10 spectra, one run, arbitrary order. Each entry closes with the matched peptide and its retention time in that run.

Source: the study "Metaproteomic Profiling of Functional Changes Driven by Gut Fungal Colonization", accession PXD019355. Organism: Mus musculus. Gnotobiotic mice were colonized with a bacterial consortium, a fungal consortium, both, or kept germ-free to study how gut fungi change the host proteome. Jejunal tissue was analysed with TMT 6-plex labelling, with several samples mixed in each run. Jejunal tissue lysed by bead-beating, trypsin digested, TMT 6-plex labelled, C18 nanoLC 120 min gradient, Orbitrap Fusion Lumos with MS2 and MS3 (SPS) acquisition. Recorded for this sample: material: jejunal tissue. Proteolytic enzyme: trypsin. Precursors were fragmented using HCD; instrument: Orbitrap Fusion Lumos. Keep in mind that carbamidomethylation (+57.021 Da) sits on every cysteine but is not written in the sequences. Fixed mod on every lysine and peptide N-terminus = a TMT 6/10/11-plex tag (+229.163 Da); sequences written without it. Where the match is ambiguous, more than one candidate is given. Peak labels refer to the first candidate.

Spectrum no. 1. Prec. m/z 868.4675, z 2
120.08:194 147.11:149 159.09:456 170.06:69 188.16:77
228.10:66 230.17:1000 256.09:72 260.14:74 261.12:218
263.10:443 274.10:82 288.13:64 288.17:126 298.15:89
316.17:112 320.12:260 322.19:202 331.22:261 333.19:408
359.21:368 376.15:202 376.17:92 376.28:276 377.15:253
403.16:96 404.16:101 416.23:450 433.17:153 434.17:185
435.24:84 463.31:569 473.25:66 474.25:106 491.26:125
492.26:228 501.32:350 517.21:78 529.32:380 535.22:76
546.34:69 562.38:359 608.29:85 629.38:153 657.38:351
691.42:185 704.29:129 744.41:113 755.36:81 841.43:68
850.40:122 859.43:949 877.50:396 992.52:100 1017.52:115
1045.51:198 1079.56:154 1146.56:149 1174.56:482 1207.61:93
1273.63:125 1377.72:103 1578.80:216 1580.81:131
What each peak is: 159.09 immonium W | 230.17 whole tag | 331.22 a1+ | 359.21 b1+ | 376.28 y1+ | 416.23 b2+ | 463.31 y2+ | 501.32 a3+ | 529.32 b3+ | 562.38 y3+ | 629.38 a4+ | 657.38 b4+ | 691.42 y4+ | 744.41 b5+ | 841.43 b6-H2O+ | 859.43 b6+ | 877.50 y5+ | 992.52 y6+ | 1017.52 a7+ | 1045.51 b7+ | 1079.56 y7+ | 1146.56 a8+ | 1174.56 b8+ | 1207.61 y8+ | 1273.63 b9+ | 1377.72 y10+
Assignment: EGLQSDWEVSK (0.99)
Eluted at 77.3 min

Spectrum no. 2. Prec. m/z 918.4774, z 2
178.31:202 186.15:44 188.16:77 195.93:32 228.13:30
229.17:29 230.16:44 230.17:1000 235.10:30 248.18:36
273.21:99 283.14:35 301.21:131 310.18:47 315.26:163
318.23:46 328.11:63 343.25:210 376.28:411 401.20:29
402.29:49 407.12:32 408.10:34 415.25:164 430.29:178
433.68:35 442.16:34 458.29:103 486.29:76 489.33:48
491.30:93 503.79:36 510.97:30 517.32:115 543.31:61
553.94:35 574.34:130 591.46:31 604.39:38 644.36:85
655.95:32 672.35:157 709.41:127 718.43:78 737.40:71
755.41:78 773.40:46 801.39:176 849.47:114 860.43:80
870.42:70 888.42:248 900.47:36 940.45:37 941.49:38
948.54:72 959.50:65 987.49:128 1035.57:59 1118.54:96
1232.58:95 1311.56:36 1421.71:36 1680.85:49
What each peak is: 228.13 NL internal | 230.17 whole tag | 273.21 a1+ | 301.21 b1+ | 376.28 y1+ | 415.25 b2+ | 458.29 a3+ | 486.29 b3+ | 491.30 y2+ | 543.31 b4+ | 604.39 y3+ | 644.36 a5+ | 672.35 b5+ | 718.43 y4+ | 773.40 a6+ | 801.39 b6+ | 849.47 y5+ | 860.43 a7+ | 870.42 b7-H2O+ | 888.42 b7+ | 948.54 y6+ | 959.50 a8+ | 987.49 b8+ | 1035.57 y7+ | 1118.54 b9+ | 1232.58 b10+ | 1421.71 y11+
Assignment: ANAGEESVMNLDK (0.99)
Eluted at 70.1 min

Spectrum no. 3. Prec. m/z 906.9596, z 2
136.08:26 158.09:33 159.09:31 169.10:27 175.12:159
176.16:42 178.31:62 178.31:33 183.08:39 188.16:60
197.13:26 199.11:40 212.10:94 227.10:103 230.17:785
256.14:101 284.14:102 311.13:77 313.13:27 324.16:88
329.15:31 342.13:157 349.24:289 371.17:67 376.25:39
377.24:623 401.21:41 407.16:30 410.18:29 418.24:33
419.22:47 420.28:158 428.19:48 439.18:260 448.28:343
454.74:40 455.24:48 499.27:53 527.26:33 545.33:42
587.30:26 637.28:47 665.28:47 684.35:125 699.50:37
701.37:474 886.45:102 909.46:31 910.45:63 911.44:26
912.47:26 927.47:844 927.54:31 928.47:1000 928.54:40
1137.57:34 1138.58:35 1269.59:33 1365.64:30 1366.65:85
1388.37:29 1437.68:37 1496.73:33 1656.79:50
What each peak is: 158.09 y1-NH3+ | 159.09 immonium W | 169.10 AP internal | 175.12 y1+ | 199.11 PE-CO internal | 227.10 PE internal | 230.17 whole tag | 256.14 PW-CO internal | 284.14 PW internal | 324.16 PPE internal | 342.13 PED internal | 349.24 a1+ | 371.17 PWS internal | 377.24 b1+ | 401.21 y4-NH3+ | 418.24 y4+ | 420.28 a2+ | 428.19 PWSG internal | 439.18 PPED internal | 448.28 b2+ | 527.26 PWSGV internal | 545.33 b3+ | 587.30 y5-NH3+ | 665.28 PPEDPE internal | 684.35 y6-NH3+ | 701.37 y6+ | 886.45 b6+ | 909.46 y8-H2O+ | 927.47 y8+ | 1365.64 y12+
Assignment: FAPPEDPEPWSGVR (0.99)
Eluted at 92.5 min

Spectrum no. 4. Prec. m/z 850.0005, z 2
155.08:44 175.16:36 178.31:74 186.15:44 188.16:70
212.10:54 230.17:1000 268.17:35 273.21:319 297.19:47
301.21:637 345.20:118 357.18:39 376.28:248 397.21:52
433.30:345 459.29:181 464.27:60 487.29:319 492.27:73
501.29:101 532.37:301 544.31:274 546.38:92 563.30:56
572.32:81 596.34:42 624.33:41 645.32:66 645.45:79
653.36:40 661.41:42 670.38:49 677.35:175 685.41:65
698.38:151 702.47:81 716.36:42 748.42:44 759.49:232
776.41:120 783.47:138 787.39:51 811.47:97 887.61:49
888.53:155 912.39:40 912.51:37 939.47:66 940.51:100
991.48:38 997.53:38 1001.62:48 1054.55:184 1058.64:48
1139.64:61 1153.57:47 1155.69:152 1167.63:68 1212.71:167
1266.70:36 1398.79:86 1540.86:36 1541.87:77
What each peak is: 155.08 GP internal | 212.10 GPG internal | 230.17 whole tag | 268.17 PGL internal | 273.21 a1+ | 301.21 b1+ | 357.18 GLEG internal | 376.28 y1+ | 397.21 PGLE internal | 433.30 y2+ | 459.29 a2+ | 487.29 b2+ | 532.37 y3+ | 544.31 b3+ | 645.45 y4+ | 670.38 a5+ | 698.38 b5+ | 702.47 y5+ | 759.49 y6+ | 783.47 a6+ | 811.47 b6+ | 888.53 y7+ | 912.51 a7+ | 940.51 b7+ | 997.53 b8+ | 1001.62 y8+ | 1054.55 b9+ | 1058.64 y9+ | 1139.64 a10+ | 1155.69 y10+ | 1167.63 b10+ | 1212.71 y11+ | 1266.70 b11+ | 1398.79 y12+
Assignment: AWGPGLEGGIVGK (0.99)
Probable co-eluting peptide: DFANVYVDAVK/2 at m/z 849.98, with 492.27 b2+ | 546.38 y3+ | 563.30 b3+ | 661.41 y4+ | 677.35 b4+ | 776.41 b5+ | 939.47 b6+ | 1153.57 b8+
Eluted at 95.7 min

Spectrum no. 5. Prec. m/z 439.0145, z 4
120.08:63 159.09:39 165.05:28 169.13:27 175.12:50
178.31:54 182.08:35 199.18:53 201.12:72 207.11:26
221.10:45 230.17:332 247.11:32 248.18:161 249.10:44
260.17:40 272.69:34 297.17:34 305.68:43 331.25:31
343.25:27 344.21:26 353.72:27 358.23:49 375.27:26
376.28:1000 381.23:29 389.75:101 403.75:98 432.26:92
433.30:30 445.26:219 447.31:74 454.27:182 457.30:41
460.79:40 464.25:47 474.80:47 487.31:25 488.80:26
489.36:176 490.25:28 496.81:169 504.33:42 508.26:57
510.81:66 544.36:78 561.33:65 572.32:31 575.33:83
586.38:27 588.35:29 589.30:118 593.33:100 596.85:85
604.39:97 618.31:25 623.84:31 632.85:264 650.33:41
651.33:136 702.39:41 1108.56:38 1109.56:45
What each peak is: 201.12 VT internal | 230.17 whole tag | 297.17 b3-NH3++ | 305.68 b3++ | 376.28 y1+ | 403.75 b5++ | 445.26 b6-H2O++ | 489.36 y2+ | 510.81 b7++ | 575.33 b8++ | 586.38 y3-H2O+ | 593.33 b3-NH3+ | 604.39 y3+ | 623.84 b9-H2O++ | 632.85 b9++
Assignment: SHRPVTLEDLK (0.99)
Eluted at 48.7 min

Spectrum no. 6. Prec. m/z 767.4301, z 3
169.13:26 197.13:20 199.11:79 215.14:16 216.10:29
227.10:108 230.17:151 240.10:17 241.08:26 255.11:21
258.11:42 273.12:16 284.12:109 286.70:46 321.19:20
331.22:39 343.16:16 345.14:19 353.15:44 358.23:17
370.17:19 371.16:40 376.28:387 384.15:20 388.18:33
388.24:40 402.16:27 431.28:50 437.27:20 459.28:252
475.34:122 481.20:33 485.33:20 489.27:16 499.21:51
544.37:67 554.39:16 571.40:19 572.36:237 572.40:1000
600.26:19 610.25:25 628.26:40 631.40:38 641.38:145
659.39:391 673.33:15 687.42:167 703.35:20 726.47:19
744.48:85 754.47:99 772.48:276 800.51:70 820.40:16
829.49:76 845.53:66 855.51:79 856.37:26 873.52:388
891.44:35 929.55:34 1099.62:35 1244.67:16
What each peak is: 169.13 PV-CO internal | 197.13 PV internal | 199.11 TP internal | 215.14 LT internal | 216.10 SQ internal | 227.10 PE internal | 230.17 whole tag | 240.10 QE-H2O internal | 255.11 GSQ-H2O internal | 258.11 QE internal | 273.12 GSQ internal | 284.12 PEG internal | 286.70 y3++ | 331.22 b1+ | 345.14 SQE internal | 371.16 PEGS internal | 376.28 y1+ | 388.24 b2+ | 402.16 EGSQ internal | 431.28 a3+ | 459.28 b3+ | 475.34 y2+ | 499.21 PEGSQ internal | 544.37 a4+ | 554.39 y3-H2O+ | 572.36 b4+ | 572.40 y3+ | 628.26 PEGSQE internal | 631.40 a5+ | 641.38 b5-H2O+ | 659.39 b5+ | 687.42 y4+ | 744.48 a6+ | 754.47 b6-H2O+ | 772.48 b6+ | 800.51 y5+ | 845.53 a7+ | 855.51 b7-H2O+ | 873.52 b7+ | 929.55 y6+ | 1099.62 b9+
Assignment: TGAISLTPEGSQELDPVK (0.99)
Eluted at 94.0 min

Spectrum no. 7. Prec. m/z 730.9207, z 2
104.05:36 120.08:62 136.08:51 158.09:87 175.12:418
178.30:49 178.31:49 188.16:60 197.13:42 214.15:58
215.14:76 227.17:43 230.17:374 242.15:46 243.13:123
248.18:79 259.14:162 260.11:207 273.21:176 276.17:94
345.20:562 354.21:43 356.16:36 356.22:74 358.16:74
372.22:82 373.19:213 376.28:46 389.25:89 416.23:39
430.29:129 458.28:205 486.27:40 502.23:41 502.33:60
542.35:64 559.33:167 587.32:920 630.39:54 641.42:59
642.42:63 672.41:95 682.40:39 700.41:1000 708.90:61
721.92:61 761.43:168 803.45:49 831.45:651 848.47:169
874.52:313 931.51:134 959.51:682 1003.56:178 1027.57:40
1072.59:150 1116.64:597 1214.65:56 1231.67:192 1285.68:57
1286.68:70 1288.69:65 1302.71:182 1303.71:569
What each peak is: 104.05 immonium M | 158.09 y1-NH3+ | 175.12 y1+ | 197.13 LT-H2O internal | 214.15 QI-CO internal | 215.14 LT internal | 227.17 IL internal | 230.17 whole tag | 242.15 QI internal | 243.13 LE internal | 259.14 y2-NH3+ | 260.11 MQ internal | 276.17 y2+ | 345.20 b1+ | 356.22 LEI internal | 372.22 y3-NH3+ | 373.19 IMQ internal | 389.25 y3+ | 430.29 a2+ | 458.28 b2+ | 486.27 IMQI internal | 502.23 EIMQ internal | 502.33 y4+ | 559.33 a3+ | 587.32 b3+ | 630.39 y5+ | 672.41 a4+ | 682.40 b4-H2O+ | 700.41 b4+ | 721.92 parent-H2O++ | 761.43 y6+ | 803.45 a5+ | 831.45 b5+ | 874.52 y7+ | 931.51 a6+ | 959.51 b6+ | 1003.56 y8+ | 1072.59 b7+ | 1116.64 y9+
Assignment: DLEIMQILTR (0.99)
Eluted at 118.9 min

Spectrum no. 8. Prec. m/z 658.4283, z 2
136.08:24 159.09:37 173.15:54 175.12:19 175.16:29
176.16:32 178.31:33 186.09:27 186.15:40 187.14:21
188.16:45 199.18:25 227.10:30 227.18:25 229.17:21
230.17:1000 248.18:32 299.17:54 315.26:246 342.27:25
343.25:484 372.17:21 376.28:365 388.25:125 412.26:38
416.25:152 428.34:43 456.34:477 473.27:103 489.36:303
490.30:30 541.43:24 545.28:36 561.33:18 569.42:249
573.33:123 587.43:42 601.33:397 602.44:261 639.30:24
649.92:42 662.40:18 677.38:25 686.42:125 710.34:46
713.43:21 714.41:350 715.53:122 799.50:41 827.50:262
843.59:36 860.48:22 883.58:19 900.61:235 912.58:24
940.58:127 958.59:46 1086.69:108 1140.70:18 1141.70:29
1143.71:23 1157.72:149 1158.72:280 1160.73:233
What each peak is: 159.09 immonium W | 186.09 GQ internal | 199.18 II-CO internal | 227.18 II internal | 230.17 whole tag | 299.17 GQI internal | 376.28 y1+ | 388.25 a1+ | 412.26 GQII internal | 416.25 b1+ | 473.27 b2+ | 489.36 y2+ | 573.33 a3+ | 601.33 b3+ | 602.44 y3+ | 649.92 parent-NH3++ | 686.42 a4+ | 714.41 b4+ | 715.53 y4+ | 799.50 a5+ | 827.50 b5+ | 843.59 y5+ | 883.58 y6-NH3+ | 900.61 y6+ | 912.58 a6+ | 940.58 b6+
Assignment: WGQIILK (0.99)
Eluted at 99.3 min

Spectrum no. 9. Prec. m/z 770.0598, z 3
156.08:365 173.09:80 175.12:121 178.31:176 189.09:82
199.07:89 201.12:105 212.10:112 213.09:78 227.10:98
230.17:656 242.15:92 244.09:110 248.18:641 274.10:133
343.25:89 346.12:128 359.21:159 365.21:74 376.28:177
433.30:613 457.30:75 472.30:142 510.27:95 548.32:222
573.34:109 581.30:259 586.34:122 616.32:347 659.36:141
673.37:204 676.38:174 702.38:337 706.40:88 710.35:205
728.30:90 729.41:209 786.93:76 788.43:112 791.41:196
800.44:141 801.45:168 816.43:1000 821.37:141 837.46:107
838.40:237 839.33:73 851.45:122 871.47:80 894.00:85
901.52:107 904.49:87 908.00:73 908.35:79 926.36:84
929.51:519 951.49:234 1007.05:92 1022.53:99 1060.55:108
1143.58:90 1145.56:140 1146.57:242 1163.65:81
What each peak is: 230.17 whole tag | 274.10 TGD internal | 359.21 b1+ | 376.28 y1+ | 433.30 y2+ | 472.30 b2+ | 510.27 y7++ | 548.32 y3+ | 573.34 b3+ | 659.36 y4-NH3+ | 676.38 y4+ | 702.38 b4+ | 788.43 a5+ | 791.41 y5+ | 816.43 b5+ | 901.52 a6+ | 904.49 y6+ | 929.51 b6+ | 1060.55 b7+
Assignment: EITENLMATGDLDQDGK (0.99)
Eluted at 94.5 min

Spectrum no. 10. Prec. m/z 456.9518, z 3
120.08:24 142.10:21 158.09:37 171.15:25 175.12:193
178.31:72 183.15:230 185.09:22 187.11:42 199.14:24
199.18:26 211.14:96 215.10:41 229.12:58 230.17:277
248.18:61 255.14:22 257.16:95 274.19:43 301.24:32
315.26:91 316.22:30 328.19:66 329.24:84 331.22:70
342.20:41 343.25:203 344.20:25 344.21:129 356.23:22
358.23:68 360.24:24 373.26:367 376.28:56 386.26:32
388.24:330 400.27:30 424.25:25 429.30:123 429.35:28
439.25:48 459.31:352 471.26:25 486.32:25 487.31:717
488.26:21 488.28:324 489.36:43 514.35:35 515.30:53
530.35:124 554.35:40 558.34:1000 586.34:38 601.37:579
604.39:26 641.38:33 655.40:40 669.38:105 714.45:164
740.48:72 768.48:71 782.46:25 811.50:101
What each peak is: 158.09 y1-NH3+ | 171.15 VV-CO internal | 175.12 y1+ | 183.15 PI-CO internal | 187.11 DV-CO internal | 199.14 VV internal | 211.14 PI internal | 215.10 DV internal | 229.12 ID internal | 230.17 whole tag | 257.16 y2-NH3+ | 274.19 y2+ | 328.19 IDV internal | 331.22 b1+ | 342.20 IID internal | 356.23 y3-NH3+ | 360.24 a2+ | 373.26 y3+ | 388.24 b2+ | 439.25 PIID internal | 459.31 a3+ | 471.26 y4-NH3+ | 487.31 b3+ | 488.28 y4+ | 530.35 a4+ | 558.34 b4+ | 601.37 y5+ | 655.40 b5+ | 714.45 y6+ | 740.48 a6+ | 768.48 b6+ | 811.50 y7+
Assignment: TGVAPIIDVVR (0.99)
Eluted at 90.7 min